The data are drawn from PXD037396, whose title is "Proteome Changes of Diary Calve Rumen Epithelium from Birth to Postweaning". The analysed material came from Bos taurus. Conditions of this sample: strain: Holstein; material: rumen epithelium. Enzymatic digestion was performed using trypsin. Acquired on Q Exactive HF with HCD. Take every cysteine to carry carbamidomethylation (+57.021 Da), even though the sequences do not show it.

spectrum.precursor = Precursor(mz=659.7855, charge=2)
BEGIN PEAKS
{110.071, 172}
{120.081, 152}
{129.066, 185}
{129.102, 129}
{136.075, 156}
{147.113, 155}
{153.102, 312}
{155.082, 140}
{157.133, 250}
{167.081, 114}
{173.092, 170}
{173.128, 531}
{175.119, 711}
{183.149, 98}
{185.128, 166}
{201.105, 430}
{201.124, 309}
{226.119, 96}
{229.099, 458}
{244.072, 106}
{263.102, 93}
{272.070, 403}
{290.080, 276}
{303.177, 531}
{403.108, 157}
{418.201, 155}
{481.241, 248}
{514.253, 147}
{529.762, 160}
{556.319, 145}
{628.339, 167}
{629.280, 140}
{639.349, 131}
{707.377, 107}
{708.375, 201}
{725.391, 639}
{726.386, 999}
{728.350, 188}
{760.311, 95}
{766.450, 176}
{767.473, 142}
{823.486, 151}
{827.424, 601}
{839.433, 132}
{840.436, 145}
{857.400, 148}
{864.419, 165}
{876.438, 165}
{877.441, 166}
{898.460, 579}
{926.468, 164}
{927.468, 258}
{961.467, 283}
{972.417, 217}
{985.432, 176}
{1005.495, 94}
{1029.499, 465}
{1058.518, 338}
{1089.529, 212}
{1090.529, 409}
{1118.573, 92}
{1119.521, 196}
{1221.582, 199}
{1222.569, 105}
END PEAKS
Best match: ECMATSSYTLR, 90%
PTMs: only the fixed ones; Molecular formula: C53H87N15O20S2; Precursor mass error: -9.8 ppm; Explained intensity: 24%; Bonds covered: 5 of 10; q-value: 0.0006; Neutral mass: 1317.556 Da
Ion assignments:
* 136.075 = imm(Y)
* 175.119 = y1
* 272.070 = b2-H2O
* 290.080 = b2
* 403.108 = b3-H2O
* 639.349 = y5
* 708.375 = y6-H2O
* 827.424 = y7
* 898.460 = y8
* 1029.499 = y9